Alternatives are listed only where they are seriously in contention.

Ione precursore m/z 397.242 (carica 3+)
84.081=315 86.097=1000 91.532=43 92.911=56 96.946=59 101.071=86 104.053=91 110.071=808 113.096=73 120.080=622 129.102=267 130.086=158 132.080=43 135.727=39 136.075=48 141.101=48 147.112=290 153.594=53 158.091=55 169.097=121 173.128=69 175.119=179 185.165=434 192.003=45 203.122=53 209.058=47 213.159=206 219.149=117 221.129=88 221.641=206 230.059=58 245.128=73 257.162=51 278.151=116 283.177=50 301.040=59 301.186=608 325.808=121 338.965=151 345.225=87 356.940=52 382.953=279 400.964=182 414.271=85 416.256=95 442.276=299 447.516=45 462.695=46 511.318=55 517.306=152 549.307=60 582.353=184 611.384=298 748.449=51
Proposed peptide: RLLLDHPAVR
Estimated confidence: 99%
Calculated mass: 1188.7091 Da; Explained intensity: 35%; Observed mass: 1188.704 Da
Labelled peaks: {"immonium L/I": 86.097, "immonium H": 110.071, "y1-17": 158.091, "y1": 175.119, "y4(2+)": 221.641, "y2-17": 257.162, "y3": 345.225, "y4": 442.276, "y9(2+)": 517.306, "b5": 611.384, "b6": 748.449}

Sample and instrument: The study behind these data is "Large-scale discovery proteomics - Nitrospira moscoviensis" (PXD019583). The sample derives from Nitrospira moscoviensis. Experimental condition: run type: fraction series; strain: M-1; genome: NZ_CP011801.1; material: cells; medium: NOB mineral salts medium with nitrite; setting: membrane bioreactor, steady state; extract: soluble protein fraction, high pH reversed-phase fractionated; fraction: high pH fraction 6. Protease: trypsin. Source instrument: Q Exactive.